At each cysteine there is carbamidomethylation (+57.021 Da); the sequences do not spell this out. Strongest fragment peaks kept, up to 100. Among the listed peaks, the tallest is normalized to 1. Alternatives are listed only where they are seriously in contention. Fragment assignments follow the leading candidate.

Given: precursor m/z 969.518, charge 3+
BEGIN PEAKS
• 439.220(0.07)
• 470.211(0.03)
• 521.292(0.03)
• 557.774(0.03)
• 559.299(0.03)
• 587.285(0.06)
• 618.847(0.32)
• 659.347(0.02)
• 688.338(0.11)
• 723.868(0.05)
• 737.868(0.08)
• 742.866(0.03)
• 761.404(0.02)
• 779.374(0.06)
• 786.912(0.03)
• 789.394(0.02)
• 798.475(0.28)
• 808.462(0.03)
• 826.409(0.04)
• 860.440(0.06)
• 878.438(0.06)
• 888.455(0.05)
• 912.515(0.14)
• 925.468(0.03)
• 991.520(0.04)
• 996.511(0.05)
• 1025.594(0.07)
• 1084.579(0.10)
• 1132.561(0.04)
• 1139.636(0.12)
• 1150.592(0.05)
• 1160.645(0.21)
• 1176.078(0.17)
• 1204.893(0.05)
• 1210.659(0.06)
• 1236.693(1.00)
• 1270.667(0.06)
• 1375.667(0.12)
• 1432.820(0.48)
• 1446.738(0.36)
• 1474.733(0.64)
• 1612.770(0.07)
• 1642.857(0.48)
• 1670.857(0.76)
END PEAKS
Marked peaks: [(798.475, "y7"), (912.515, "y8"), (1025.594, "y9"), (1139.636, "y10"), (1236.693, "y11"), (618.847, "y11^2"), (1432.820, "y13"), (1160.645, "y20^2"), (587.285, "b6"), (1132.561, "b10"), (1375.667, "b12"), (688.338, "b12^2"), (1474.733, "b13"), (737.868, "b13^2"), (1670.857, "b15"), (470.211, "b5-H2O"), (1446.738, "a13"), (1642.857, "a15")]
Assignment: FGGPEVFELRENVPVPNLNPNEVLVK, 0.90
Calculated monoisotopic mass: 2905.5338 Da; Matched intensity: 80%; Bond coverage: 9 of 25; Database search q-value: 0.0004; Neutral mass: 2905.532 Da; Order not fixed by the main ion series: F1-V6, F7-R10, E11-N12, P14-V15, P20-K26

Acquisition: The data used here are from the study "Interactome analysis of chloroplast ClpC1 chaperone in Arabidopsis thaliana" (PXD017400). Species sampled: Arabidopsis thaliana. Recorded for this sample: material: rosette leaf, StrepTactin affinity eluate. Enzyme used for proteolysis: trypsin. Instrument | Q Exactive.